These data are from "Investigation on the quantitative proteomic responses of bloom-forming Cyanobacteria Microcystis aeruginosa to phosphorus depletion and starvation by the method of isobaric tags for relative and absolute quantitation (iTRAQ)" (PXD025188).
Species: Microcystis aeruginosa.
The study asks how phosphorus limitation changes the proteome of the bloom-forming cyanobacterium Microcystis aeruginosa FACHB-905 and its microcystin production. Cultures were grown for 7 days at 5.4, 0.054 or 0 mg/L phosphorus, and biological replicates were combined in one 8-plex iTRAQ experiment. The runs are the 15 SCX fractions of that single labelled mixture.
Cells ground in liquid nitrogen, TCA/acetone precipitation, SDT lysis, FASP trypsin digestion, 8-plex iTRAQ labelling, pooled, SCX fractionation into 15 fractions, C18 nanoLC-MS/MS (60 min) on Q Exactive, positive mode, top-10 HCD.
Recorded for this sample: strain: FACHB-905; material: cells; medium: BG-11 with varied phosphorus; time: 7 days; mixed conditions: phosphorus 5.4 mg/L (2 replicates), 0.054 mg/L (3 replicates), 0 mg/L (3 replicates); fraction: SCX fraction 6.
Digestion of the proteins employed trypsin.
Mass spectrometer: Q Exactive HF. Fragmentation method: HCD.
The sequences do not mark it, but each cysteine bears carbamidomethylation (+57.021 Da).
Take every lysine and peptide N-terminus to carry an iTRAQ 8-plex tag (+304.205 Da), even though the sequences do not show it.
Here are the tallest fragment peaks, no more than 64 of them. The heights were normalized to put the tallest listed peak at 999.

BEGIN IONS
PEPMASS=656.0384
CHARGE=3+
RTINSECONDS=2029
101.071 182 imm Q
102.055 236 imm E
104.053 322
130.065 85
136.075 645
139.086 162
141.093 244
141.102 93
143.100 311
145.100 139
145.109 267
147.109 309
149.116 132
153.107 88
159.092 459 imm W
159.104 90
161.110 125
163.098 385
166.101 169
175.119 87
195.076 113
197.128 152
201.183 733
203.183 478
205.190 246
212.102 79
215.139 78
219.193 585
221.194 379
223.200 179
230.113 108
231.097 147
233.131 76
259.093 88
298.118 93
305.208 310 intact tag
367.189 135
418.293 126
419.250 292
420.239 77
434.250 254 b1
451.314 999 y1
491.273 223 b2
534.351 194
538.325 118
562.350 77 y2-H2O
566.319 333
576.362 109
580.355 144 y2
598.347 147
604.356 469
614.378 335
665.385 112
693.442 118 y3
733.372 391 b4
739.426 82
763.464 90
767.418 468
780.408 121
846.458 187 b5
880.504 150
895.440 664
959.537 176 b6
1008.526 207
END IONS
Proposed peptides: {"EGNQILWQLEK": "90%"}
Protein's organism: Microcystis aeruginosa
Measured neutral mass: 1965.093 Da